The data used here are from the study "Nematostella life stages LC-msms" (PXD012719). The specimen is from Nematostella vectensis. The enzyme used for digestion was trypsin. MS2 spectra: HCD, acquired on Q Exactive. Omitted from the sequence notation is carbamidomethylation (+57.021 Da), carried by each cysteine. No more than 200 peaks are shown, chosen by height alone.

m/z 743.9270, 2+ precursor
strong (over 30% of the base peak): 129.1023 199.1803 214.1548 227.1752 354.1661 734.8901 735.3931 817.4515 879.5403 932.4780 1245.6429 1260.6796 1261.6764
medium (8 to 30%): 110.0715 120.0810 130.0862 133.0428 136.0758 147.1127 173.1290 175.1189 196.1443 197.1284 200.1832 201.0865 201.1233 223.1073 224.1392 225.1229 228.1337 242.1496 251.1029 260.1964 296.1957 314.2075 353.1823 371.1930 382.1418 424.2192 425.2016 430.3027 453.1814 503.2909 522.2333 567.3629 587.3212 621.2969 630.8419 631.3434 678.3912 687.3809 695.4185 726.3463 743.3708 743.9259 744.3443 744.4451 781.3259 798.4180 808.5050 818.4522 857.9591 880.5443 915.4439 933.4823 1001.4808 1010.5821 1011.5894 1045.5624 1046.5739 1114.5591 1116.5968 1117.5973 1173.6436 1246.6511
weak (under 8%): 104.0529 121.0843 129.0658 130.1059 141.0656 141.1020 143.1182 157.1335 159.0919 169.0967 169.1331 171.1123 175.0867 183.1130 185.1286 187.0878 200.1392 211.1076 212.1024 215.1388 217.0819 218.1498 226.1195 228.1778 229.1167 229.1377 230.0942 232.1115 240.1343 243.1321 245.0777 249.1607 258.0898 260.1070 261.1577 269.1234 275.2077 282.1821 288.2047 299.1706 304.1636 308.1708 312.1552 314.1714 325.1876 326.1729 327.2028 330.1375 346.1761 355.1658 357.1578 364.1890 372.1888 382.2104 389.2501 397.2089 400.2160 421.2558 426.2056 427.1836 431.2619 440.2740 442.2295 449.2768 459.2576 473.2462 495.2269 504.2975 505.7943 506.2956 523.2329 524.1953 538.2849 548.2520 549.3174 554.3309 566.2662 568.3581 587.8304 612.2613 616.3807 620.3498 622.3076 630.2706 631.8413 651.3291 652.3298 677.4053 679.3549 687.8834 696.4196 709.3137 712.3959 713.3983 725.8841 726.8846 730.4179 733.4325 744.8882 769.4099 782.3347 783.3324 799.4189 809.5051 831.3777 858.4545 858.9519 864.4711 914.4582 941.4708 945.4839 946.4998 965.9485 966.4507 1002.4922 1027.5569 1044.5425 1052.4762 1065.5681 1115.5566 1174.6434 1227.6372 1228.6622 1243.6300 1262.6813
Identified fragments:
mz,ion
147.11,y1 +K
260.20,y2 +I
430.30,y4 +GL
567.36,y5 +H
695.42,y6 +Q
808.51,y7 +I
879.54,y8 +A
440.27,y8²⁺
1010.58,y9 +M
505.79,y9²⁺
1173.64,y10 +Y
587.32,y10²⁺
1260.68,y11 +S
630.84,y11²⁺
687.38,y12²⁺ +I
227.18,b2 +II
314.21,b3 +S
129.10,y1-H2O
130.09,y1-NH3
678.39,y6-NH3
296.20,b3-H2O
459.26,b4-H2O
199.18,a2
743.93,precursor²⁺
308.17,internal HGL
346.18,internal ISY-H2O
364.19,internal ISY
382.14,internal SYM
421.26,internal HGLI
453.18,internal SYMA
495.23,internal ISYM
104.05,immonium M
110.07,immonium H
136.08,immonium Y
130.11,y1-H2O isotope
200.18,a2 isotope
228.18,b2 isotope
506.30,y9²⁺ isotope
631.34,y11²⁺ isotope
631.84,y11²⁺ 2nd isotope
687.88,y12²⁺ isotope
696.42,y6 isotope
809.51,y7 isotope
880.54,y8 isotope
1011.59,y9 isotope
1174.64,y10 isotope
1261.68,y11 isotope
1262.68,y11 2nd isotope
What it could be:
1. IISYMAIQHGLIK (prob. 99%)
Modified residues: none
Calculated monoisotopic mass: 1485.8378 Da
Error: +1.1 ppm
Backbone bonds with an ion: 11 of 12
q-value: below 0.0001
Protein match: Uncharacterized protein (NEMVEDRAFT_v1g248130, A7SYQ0)
Location: 74-86
Neutral mass: 1485.839 Da